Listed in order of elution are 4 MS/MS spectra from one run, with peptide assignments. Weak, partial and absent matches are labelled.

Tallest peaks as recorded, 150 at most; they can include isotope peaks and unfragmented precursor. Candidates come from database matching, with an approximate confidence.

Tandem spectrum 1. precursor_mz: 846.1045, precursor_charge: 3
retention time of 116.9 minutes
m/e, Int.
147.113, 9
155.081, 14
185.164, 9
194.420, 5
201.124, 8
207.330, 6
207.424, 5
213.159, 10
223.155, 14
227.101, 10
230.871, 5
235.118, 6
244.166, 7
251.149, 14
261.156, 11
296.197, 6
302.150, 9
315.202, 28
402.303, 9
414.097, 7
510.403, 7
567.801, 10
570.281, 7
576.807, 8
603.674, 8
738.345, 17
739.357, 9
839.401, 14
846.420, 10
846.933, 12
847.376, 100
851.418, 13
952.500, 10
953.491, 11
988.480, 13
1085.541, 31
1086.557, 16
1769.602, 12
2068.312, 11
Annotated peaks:
147.113 → y1
738.345 → y7
851.418 → y8
988.480 → y9
1085.541 → y10
251.149 → b2
839.401 → b7
952.500 → b8
576.807 → b10^2
201.124 → y2-17
567.801 → b10-18^2
223.155 → a2
185.164 → int. LV-28
213.159 → int. LV
235.118 → int. PH
Call: HLEQSLMLVTALNPHIGYDNAAK via the M+1 peak
Match probability: 80%
Other possibilities: HLEQSLMLVTALN[+0.9840]PHIGYDNAAK, 5%

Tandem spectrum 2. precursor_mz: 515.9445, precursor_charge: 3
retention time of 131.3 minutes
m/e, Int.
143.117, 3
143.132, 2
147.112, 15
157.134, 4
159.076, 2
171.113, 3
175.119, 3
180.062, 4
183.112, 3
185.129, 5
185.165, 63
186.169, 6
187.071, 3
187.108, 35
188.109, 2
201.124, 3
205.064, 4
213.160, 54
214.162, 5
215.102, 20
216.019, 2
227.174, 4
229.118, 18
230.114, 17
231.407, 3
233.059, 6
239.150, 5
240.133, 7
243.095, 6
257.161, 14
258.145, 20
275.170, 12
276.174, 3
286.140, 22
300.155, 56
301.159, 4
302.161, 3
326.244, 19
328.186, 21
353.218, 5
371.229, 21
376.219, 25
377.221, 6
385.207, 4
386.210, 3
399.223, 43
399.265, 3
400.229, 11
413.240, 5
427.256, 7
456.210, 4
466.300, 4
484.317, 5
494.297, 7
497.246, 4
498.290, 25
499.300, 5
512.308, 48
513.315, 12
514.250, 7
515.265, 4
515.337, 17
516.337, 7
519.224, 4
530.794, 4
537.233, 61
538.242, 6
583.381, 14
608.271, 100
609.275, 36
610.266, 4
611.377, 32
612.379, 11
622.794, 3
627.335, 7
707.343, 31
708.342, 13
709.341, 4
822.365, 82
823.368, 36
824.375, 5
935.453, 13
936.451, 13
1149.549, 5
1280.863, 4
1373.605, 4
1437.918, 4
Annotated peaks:
147.112 → y1
537.233 → y4
608.271 → y5
707.343 → y6
822.365 → y7
935.453 → y8
1149.549 → y10
213.160 → b2
326.244 → b3
512.308 → b5
611.377 → b6
258.145 → y2-18
519.224 → y4-18
494.297 → b5-18
185.165 → a2
484.317 → a5
583.381 → a6
143.117 → int. VA-28
157.134 → int. LA-28
159.076 → int. AD-28
171.113 → int. VA
185.129 → int. LA
187.071 → int. AD
187.108 → int. DV-28
201.124 → int. LD-28
215.102 → int. DV
229.118 → int. LD
286.140 → int. ADV
300.155 → int. LAD
328.186 → int. DVL
399.223 → int. VLAD
427.256 → int. VLDV
186.169 → a2 isotope
188.109 → int. DV-28 isotope
214.162 → b2 isotope
301.159 → int. LAD isotope
400.229 → int. VLAD isotope
513.315 → b5 isotope
609.275 → y5 isotope
612.379 → b6 isotope
708.342 → y6 isotope
709.341 → y6 2nd isotope
823.368 → y7 isotope
824.375 → y7 2nd isotope
936.451 → y8 isotope
Call: LVLADVLDVAC[+57.0215]TQ[+0.9840]K
Match probability: 45%

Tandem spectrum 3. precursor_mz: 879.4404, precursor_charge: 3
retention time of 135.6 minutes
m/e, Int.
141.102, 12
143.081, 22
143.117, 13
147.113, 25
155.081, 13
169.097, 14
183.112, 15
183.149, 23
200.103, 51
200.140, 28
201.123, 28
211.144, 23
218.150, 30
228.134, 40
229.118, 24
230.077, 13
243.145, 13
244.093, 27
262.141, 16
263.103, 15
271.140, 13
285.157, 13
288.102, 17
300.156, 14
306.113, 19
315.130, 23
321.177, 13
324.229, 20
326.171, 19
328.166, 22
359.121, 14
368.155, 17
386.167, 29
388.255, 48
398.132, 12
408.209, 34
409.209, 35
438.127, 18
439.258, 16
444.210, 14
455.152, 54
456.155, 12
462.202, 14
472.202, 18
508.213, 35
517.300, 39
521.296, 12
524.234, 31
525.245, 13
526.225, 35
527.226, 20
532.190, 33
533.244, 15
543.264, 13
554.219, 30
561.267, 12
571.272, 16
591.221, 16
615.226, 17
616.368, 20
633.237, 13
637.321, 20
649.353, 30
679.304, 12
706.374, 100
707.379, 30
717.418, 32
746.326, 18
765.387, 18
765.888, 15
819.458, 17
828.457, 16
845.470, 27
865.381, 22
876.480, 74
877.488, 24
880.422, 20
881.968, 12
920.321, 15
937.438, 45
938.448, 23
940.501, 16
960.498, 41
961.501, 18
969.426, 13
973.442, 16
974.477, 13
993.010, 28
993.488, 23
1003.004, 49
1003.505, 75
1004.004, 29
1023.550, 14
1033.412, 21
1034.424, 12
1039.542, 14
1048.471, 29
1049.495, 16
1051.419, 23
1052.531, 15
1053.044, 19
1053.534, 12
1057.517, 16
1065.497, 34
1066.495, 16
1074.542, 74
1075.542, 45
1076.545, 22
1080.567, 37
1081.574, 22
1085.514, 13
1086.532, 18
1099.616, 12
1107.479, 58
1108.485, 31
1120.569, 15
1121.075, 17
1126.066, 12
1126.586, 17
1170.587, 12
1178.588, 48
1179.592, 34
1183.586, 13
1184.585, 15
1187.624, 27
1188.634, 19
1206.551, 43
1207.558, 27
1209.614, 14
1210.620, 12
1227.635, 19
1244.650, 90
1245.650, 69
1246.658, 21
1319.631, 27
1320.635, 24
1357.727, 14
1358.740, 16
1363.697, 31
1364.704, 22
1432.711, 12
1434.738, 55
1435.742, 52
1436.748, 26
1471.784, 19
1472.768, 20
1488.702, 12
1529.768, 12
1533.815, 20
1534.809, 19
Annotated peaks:
147.113 → y1
262.141 → y2
409.209 → y3
524.234 → y4
637.321 → y5
937.438 → y8
1065.497 → y9
1178.588 → y10
1363.697 → y11
1434.738 → y12
1533.815 → y13
1003.004 → y18^2
1052.531 → y19^2
1183.586 → y21^2
143.081 → b2
200.103 → b3
271.140 → b4
386.167 → b5
533.244 → b6
1048.471 → y9-17
368.155 → b5-18
243.145 → a4
228.134 → int. VGA
244.093 → int. GAD
315.130 → int. AGAD
359.121 → int. GADD
938.448 → y8 isotope
1003.505 → y18^2 isotope
1004.004 → y18^2 2nd isotope
1066.495 → y9 isotope
1179.592 → y10 isotope
1364.704 → y11 isotope
1435.742 → y12 isotope
1436.748 → y12 2nd isotope
1534.809 → y13 isotope
Call: AAGADFVGADDLVAK[+57.0215]IQGGWLDFDK
Match probability: 90%
Mods: carbamidomethylation on K15
Precursor error: +2.9 ppm
Intensity explained: 28%
Order taken from the database: G8-L12, G18-W20
Looks chimeric with: ASM[+15.9949]PGMMDTILNLGLNDQTVEGLAK (3+), giving y2 218.150, b3 306.113, y4 388.255, y5 517.300, y6 616.368, y7 717.418, y8 845.470, y9 960.498, b10 1051.419, y10 1074.542, y11 1187.624, y12 1244.650, y13 1357.727, y14 1471.784

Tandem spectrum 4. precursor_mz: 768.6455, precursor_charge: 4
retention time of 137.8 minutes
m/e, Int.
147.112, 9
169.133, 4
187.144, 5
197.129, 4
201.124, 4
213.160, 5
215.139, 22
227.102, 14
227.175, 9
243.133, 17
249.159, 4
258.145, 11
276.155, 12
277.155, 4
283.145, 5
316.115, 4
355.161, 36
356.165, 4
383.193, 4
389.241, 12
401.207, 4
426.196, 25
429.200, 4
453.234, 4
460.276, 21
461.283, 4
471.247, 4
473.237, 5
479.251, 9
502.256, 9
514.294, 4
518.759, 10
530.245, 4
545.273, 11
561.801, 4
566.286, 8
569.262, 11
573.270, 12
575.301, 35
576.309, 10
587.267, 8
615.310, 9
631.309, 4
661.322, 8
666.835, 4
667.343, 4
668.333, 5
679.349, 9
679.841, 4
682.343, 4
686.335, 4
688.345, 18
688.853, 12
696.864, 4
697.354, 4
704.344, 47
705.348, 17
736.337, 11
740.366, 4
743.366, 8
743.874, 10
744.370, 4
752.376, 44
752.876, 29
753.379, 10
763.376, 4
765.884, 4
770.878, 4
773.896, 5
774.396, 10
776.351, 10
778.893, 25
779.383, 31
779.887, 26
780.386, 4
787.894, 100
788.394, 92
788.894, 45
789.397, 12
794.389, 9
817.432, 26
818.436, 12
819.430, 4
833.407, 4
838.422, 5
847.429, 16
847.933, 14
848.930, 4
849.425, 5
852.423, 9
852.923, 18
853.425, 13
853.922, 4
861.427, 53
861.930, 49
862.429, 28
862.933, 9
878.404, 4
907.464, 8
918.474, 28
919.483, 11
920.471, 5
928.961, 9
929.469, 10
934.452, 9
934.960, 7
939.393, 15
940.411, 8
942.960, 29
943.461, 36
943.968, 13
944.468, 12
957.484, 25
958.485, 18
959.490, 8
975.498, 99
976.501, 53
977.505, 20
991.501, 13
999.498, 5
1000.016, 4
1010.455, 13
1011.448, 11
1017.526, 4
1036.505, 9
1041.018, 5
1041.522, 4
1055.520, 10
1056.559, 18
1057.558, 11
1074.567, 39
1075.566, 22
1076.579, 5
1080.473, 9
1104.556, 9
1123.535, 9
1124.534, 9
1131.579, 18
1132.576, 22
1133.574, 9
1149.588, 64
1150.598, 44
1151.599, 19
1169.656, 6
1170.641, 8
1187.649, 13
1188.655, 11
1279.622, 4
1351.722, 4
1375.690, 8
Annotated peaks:
147.112 → y1
276.155 → y2
389.241 → y3
460.276 → y4
575.301 → y5
704.344 → y6
817.432 → y7
918.474 → y8
975.498 → y9
1074.567 → y10
1187.649 → y11
679.841 → y24^4
243.133 → b2
471.247 → b4
1036.505 → b9
518.759 → b9^2
1149.588 → b10
1375.690 → b12
688.345 → b12^2
752.376 → b13^2
787.894 → b14^2
861.427 → b15^2
942.960 → b16^2
999.498 → b17^2
258.145 → y2-18
686.335 → y6-18
957.484 → y9-18
479.251 → y9-18^2
1056.559 → y10-18
667.343 → y12-17^2
453.234 → b4-18
833.407 → b7-17
1131.579 → b10-18
566.286 → b10-18^2
615.310 → b11-17^2
743.366 → b13-18^2
778.893 → b14-18^2
779.383 → b14-17^2
852.423 → b15-18^2
852.923 → b15-17^2
934.452 → b16-17^2
215.139 → a2
213.160 → int. LV
227.102 → int. PE
227.175 → int. IL
249.159 → int. YL-28
277.155 → int. YL
316.115 → int. EDA
355.161 → int. PEQ
426.196 → int. PEQA
429.200 → int. IEDA
573.270 → int. PEQAF
356.165 → int. PEQ isotope
461.283 → y4 isotope
576.309 → y5 isotope
688.853 → b12^2 isotope
705.348 → y6 isotope
743.874 → b13-18^2 isotope
744.370 → b13-18^2 2nd isotope
752.876 → b13^2 isotope
753.379 → b13^2 2nd isotope
779.887 → b14-17^2 isotope
780.386 → b14-17^2 2nd isotope
788.394 → b14^2 isotope
788.894 → b14^2 2nd isotope
789.397 → b14^2 3rd isotope
818.436 → y7 isotope
853.425 → b15-17^2 isotope
853.922 → b15-17^2 2nd isotope
861.930 → b15^2 isotope
862.429 → b15^2 2nd isotope
862.933 → b15^2 3rd isotope
919.483 → y8 isotope
934.960 → b16-17^2 isotope
943.461 → b16^2 isotope
943.968 → b16^2 2nd isotope
944.468 → b16^2 3rd isotope
958.485 → y9-18 isotope
959.490 → y9-18 2nd isotope
976.501 → y9 isotope
977.505 → y9 2nd isotope
1057.558 → y10-18 isotope
1075.566 → y10 isotope
1132.576 → b10-18 isotope
1133.574 → b10-18 2nd isotope
1150.598 → b10 isotope
1151.599 → b10 2nd isotope
1188.655 → y11 isotope
Call: EILDGK[+57.0215]HDALPEQAFYLVGTIEDAIEK
Match probability: 60%
Other possibilities: EILDGKH[+57.0215]DALPEQAFYLVGTIEDAIEK, 10%

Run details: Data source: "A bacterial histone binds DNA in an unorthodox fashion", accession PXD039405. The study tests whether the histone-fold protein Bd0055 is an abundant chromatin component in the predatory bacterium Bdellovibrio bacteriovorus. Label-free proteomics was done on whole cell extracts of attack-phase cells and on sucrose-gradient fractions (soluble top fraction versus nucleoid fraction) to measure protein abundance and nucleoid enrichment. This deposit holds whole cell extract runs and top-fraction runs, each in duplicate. Sample conditions: organism: Bdellovibrio bacteriovorus; material: cells; extract: whole cell extract; method: Q Exactive, HCD, 120 min gradient. Cleavage enzyme: trypsin. Acquired with HCD fragmentation.